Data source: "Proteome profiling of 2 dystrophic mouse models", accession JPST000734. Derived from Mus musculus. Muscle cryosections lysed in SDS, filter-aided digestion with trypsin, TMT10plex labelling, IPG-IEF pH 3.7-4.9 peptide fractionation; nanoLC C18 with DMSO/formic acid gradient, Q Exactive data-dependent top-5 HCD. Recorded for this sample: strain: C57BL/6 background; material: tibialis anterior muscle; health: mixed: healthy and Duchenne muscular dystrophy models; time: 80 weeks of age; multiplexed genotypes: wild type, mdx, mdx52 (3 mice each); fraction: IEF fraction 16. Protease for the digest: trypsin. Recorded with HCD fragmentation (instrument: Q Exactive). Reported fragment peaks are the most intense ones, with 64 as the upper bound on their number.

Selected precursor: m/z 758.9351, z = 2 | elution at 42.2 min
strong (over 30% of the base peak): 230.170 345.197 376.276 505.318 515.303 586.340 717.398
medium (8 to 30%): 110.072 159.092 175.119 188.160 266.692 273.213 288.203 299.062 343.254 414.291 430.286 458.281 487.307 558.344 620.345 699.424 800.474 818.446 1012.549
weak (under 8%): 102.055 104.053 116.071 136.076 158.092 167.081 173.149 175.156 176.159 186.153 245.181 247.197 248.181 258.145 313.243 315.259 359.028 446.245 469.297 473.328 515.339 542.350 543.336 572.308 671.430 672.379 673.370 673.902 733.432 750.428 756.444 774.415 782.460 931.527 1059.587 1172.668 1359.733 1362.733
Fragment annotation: {"376.276": "y1 +K[TMT6plex]", "505.318": "y2 +E", "620.345": "y3 +D", "717.398": "y4 +P", "818.446": "y5 +T", "931.527": "y6 +L", "1059.587": "y8 +GA", "1172.668": "y9 +L", "345.197": "b1 +[TMT6plex]-D", "458.281": "b2 +L", "515.303": "b3 +G", "586.340": "b4 +A", "699.424": "b5 +L", "800.474": "b6 +T", "1012.549": "b8 +PD", "782.460": "b6-H2O", "430.286": "a2", "487.307": "a3", "558.344": "a4", "671.430": "a5", "750.428": "parent-NH3^2", "102.055": "immonium E", "230.170": "intact tag"}
Sequence: [TMT6plex]-DLGALTPDEK[TMT6plex]
How sure: 0.99
Modified residues: a TMT 6/10/11-plex tag on the N-terminus and a TMT 6/10/11-plex tag on K10; Molecular formula: C61[13C]8H115N13[15N]2O22; Calculated mass: 1515.8550 Da; Error: +0.4 ppm; Bond coverage: 9 of 9; Protein match: Putative ATP-dependent RNA helicase DHX57 (Dhx57, Q6P5D3); Species: Mus musculus; Measured neutral mass: 1515.856 Da; Stretches of unproven order: none